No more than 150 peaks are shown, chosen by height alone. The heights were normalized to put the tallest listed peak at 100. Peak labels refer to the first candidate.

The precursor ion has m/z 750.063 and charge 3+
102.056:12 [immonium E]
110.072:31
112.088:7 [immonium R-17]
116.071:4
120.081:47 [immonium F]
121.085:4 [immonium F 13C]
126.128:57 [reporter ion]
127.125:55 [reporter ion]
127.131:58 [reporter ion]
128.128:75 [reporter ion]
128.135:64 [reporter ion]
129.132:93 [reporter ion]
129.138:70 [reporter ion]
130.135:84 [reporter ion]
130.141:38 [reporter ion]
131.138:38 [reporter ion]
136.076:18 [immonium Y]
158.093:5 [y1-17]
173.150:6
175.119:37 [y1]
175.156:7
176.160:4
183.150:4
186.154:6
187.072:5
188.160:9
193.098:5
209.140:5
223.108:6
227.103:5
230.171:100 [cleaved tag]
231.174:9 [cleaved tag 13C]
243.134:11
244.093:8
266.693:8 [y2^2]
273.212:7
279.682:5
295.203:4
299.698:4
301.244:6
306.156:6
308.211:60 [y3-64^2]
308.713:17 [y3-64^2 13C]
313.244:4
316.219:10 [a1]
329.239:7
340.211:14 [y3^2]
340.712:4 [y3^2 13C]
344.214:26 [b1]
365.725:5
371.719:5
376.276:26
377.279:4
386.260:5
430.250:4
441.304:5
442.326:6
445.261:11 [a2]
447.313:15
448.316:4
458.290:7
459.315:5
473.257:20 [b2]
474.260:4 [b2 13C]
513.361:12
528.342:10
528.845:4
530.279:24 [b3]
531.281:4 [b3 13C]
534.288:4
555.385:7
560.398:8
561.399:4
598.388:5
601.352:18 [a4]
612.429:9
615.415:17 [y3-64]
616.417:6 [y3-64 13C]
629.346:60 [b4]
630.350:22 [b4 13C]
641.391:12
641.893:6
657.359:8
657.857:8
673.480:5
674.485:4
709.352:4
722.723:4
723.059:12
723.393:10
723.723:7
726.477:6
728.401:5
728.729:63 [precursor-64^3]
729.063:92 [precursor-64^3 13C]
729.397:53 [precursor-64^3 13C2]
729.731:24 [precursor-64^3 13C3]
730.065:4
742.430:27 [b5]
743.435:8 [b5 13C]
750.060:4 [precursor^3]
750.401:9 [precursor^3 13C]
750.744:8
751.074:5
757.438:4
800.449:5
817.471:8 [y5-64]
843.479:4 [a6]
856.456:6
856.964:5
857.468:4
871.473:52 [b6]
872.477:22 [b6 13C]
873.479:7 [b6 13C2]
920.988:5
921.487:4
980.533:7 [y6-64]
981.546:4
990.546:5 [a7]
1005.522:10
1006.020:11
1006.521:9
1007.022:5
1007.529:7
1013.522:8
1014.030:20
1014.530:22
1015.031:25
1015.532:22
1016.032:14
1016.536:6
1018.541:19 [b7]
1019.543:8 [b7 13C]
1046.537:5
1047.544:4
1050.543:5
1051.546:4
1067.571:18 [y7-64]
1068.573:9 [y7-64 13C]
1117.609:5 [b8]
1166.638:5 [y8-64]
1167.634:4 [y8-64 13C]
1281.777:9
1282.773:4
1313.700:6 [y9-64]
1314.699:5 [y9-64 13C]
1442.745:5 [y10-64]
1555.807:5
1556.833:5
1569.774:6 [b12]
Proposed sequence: [+229.1629]-NEGVIEFVSYSDM[+15.9949]K[+229.1629]R
Conf.: very high, 99%
Other contenders: none
Chemical formula: C93[13C]8H160N22[15N]2O31S | Calculated monoisotopic mass: 2247.1611 Da | Bond coverage: 11 of 14 | Protein: Serine/arginine-rich splicing factor 4 (Srsf4, Q8VE97) | Location: 141-155 | Organism: Mus musculus | Precursor neutral mass: 2247.167 Da | Stretches of unproven order: S9-D12

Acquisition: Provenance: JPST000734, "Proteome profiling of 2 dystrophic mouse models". Derived from Mus musculus. Recorded for this sample: strain: C57BL/6 background; material: tibialis anterior muscle; health: mixed: healthy and Duchenne muscular dystrophy models; time: 16 weeks of age; multiplexed genotypes: wild type, mdx, mdx52 (3 mice each); fraction: IEF fraction 56. Peptides were produced with trypsin as the protease. Setup: Q Exactive, HCD.